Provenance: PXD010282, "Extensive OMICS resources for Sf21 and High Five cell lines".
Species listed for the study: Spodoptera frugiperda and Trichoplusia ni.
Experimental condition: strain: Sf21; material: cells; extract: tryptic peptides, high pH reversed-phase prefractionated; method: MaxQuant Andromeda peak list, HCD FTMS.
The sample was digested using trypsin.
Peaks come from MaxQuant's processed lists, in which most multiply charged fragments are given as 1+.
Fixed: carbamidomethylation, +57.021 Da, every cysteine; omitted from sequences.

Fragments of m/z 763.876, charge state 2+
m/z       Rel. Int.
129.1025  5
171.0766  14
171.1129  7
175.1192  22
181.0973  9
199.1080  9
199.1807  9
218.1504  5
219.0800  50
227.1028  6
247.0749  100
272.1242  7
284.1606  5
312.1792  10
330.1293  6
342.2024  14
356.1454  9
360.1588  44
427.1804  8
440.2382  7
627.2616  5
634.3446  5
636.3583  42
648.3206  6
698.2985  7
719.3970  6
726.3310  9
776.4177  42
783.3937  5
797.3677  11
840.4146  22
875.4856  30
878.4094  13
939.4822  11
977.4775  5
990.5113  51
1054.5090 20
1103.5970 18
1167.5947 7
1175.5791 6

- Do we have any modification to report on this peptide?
  Yes. Reportable: oxidation on M8.

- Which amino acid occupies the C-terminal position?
  R, that is, arginine.

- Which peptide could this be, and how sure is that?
  DMLIDVGM(ox)PVQHR - 0.99

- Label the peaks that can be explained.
  y1 at 175.12 | a2 at 219.08 | b2 at 247.07 | int DVG at 272.12 | y2 at 312.18 | int LID at 342.20 | b3 at 360.16 | y3 at 440.24 | y5 at 636.36 | y6-CH4SO at 719.40 | y7-CH4SO at 776.42 | y6 at 783.39 | y7 at 840.41 | y8-CH4SO at 875.49 | y8 at 939.48 | y9-CH4SO at 990.51 | y9 at 1054.51 | y10-CH4SO at 1103.60 | y10 at 1167.59

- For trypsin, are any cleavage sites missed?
  Missed cleavages: none.